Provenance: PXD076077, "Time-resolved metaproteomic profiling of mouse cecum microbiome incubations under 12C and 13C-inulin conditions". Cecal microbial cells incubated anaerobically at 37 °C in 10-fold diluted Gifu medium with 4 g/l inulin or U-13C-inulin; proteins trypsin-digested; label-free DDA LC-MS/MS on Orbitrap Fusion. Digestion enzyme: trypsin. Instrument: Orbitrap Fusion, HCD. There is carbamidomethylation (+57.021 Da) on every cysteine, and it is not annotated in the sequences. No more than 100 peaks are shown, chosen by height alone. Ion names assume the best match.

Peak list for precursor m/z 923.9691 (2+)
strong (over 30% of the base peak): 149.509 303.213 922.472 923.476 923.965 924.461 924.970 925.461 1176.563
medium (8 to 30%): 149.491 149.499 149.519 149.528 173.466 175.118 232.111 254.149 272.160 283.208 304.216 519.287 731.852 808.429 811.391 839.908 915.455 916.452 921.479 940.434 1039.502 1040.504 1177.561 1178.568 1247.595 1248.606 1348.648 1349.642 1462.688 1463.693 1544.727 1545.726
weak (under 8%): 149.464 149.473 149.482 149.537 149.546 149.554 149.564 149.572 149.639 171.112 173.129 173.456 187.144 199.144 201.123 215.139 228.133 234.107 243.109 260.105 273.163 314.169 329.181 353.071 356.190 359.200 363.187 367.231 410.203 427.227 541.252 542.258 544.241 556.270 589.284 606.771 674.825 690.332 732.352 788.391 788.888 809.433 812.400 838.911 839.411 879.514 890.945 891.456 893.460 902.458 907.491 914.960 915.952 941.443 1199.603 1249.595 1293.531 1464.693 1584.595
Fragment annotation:
175.118 y1 +R
519.287 y4 +TKN(+0.98)
811.391 y6 +YE
940.434 y7 +E
1039.502 y8 +V
1176.563 y9 +H
1247.595 y10 +A
1348.648 y11 +T
674.825 y11 2+
1462.688 y12 +N
731.852 y12 2+
788.391 y13 2+ +I
838.911 y14 2+ +T
171.112 b2 +GI
272.160 b3 +T
808.429 b8
907.491 b9 +V
1199.603 b11 +EY
254.149 b3-H2O
367.231 b4-H2O
914.960 precursor-H2O 2+
915.455 precursor-NH3 2+
923.965 precursor 2+
329.181 int(TIN)
273.163 b3 M+1
732.352 y12 2+ M+1
788.888 y13 2+ M+1
809.433 b8 M+1
812.400 y6 M+1
839.411 y14 2+ M+1
839.908 y14 2+ M+2
915.952 precursor-NH3 2+ M+1
916.452 precursor-NH3 2+ M+2
924.461 precursor 2+ M+1
924.970 precursor 2+ M+2
941.443 y7 M+1
1040.504 y8 M+1
1177.561 y9 M+1
1178.568 y9 M+2
1248.606 y10 M+1
1349.642 y11 M+1
1463.693 y12 M+1
1464.693 y12 M+2
Proposed peptide: GITINTAHVEYETKN(+0.98)R
Posterior probability: 90%
PTMs: deamidation on N15
Chemical formula: C79H127N23O28
Calculated monoisotopic mass: 1845.9221 Da
Precursor error: +0.8 ppm
Observed mass: 1845.924 Da